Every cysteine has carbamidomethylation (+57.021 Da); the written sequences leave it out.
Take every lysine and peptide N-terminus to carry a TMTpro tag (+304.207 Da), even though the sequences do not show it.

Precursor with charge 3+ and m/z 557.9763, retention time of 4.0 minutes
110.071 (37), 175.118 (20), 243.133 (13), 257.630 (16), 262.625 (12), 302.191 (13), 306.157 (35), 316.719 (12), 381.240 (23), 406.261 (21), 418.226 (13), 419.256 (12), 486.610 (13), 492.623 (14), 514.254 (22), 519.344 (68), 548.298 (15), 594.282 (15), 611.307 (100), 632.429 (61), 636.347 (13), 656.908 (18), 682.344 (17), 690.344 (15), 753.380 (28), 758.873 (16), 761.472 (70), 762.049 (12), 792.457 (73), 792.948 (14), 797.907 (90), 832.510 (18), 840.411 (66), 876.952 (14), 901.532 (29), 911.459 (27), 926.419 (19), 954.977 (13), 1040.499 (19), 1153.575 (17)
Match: TLLEASAAPHAMR
Match probability: 0.99
Elemental formula: C66[13C]7H123N19[15N]2O21S
Theoretical neutral mass: 1670.9099 Da
Mass error: -1.7 ppm
Explained intensity: 60%
Backbone bonds with an ion: 11 of 12
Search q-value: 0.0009
Protein match: Galactokinase (GALK1, P51570)
Protein's organism: Homo sapiens
Measured neutral mass: 1670.907 Da
Peptide ends: one end was not made by the enzyme
Peak labels:
110.071 37 imm H
175.118 20 y1
243.133 13 internal LE
257.630 16 y4++
262.625 12 ?
302.191 13 ?
306.157 35 y2
316.719 12 ?
381.240 23 ?
406.261 21 b1
418.226 13 ?
419.256 12 ?
486.610 13 ?
492.623 14 ?
514.254 22 y4
519.344 68 b2
548.298 15 ?
594.282 15 y5-NH3
611.307 100 y5
632.429 61 b3
636.347 13 ?
656.908 18 ?
682.344 17 y6
690.344 15 ?
753.380 28 y7
758.873 16 ?
761.472 70 b4
762.049 12 ?
792.457 73 ?
792.948 14 ?
797.907 90 ?
832.510 18 b5
840.411 66 y8
876.952 14 ?
901.532 29 b6-H2O
911.459 27 ?
926.419 19 ?
954.977 13 ?
1040.499 19 y10
1153.575 17 y11

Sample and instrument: This one is from Homo sapiens. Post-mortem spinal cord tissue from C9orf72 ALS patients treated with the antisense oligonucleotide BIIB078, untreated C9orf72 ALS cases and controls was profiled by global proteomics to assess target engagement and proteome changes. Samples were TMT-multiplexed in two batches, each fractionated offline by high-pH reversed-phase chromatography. Proteins were cut into peptides with trypsin. Instrument: Orbitrap Astral (fragmentation by HCD).